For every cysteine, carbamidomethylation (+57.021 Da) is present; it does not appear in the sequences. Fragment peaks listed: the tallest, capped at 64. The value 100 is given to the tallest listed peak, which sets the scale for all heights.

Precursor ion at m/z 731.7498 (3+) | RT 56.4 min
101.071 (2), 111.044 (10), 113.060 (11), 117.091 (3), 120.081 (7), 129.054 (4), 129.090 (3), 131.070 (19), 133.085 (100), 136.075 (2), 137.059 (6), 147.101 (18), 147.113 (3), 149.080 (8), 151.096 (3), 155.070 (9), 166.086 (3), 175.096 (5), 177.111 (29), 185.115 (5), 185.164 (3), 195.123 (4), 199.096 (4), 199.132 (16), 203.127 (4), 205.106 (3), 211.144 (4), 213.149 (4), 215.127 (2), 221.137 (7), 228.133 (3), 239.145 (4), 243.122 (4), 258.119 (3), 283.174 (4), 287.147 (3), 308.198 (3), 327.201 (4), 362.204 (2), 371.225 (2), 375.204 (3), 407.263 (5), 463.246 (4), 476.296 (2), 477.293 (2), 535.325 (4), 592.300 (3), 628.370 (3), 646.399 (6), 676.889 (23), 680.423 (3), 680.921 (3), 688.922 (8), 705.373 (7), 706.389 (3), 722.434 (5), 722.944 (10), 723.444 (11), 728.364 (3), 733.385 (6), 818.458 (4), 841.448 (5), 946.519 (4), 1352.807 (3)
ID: WAITAAGGIPPLVQILETGSAK
Reliability: 0.90
Modifications: none; Elemental formula: C101H165N25O29; Mass error: +3.2 ppm; Share of listed intensity explained: 14%; Cleavages seen: 11 of 21; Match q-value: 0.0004; Observed mass: 2192.228 Da; Residues whose order the peaks leave open: W1-A2, I3-G8, P11-V13, G19-A21
Matched peaks: 101.071 = Q immonium, 147.113 = y_1, 258.119 = b_2, 362.204 = y_4, 463.246 = y_5, 592.300 = y_6, 628.370 = y_12(2+), 676.889 = y_13(2+), 705.373 = y_7, 728.364 = b_8, 818.458 = y_8, 841.448 = b_9, 946.519 = y_9

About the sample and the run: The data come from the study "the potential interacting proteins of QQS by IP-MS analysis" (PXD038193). Organism: Arabidopsis thaliana. Experimental condition: material: anthers; time: flower stage 12-15; genotype: QQS overexpression (35S:QQS-GFP); extract: anti-GFP immunoprecipitation. Peptides were generated by digestion with trypsin. MS/MS on LTQ, fragmentation by HCD.